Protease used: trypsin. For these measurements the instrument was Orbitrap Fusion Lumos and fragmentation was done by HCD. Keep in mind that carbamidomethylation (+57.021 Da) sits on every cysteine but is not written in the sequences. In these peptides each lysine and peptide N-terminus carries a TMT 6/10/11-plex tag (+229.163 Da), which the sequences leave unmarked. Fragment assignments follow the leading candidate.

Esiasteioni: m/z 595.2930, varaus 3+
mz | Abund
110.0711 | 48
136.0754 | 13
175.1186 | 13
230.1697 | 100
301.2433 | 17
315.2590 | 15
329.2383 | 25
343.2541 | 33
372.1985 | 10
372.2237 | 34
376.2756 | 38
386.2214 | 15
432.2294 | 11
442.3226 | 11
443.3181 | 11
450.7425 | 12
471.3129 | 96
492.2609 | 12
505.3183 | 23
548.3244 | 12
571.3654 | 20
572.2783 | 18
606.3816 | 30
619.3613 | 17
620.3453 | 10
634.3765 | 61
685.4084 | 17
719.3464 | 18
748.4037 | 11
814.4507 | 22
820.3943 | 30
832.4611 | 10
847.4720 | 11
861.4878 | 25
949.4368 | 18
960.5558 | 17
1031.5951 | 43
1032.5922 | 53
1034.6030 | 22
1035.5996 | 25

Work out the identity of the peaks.
- y(1), 175.12
- b(1), 343.25
- b(2), 471.31
- b(3), 634.38
- b(4)++, 386.22
- b(5)++, 450.74
- y(3)-CH4SO, 372.20
- y(5)-CH4SO, 572.28
- y(6)-CH4SO, 719.35
- y(7)-CH4SO, 820.39
- y(8)-CH4SO, 949.44
- b(6)-H2O++, 492.26
- a(1), 315.26
- a(2), 443.32
- a(3), 606.38
- imm. H, 110.07
- imm. Y, 136.08
- whole tag, 230.17

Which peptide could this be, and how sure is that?
LQYHETFAEM(ox)NR (almost certain, 99%)
Likely interfering peptide: VLEAGDK (2+), giving y(1) 376.28, b(2) 442.32, y(3) 548.32, b(3) 571.37, y(4) 619.36, y(5) 748.40, b(6) 814.45, y(6) 861.49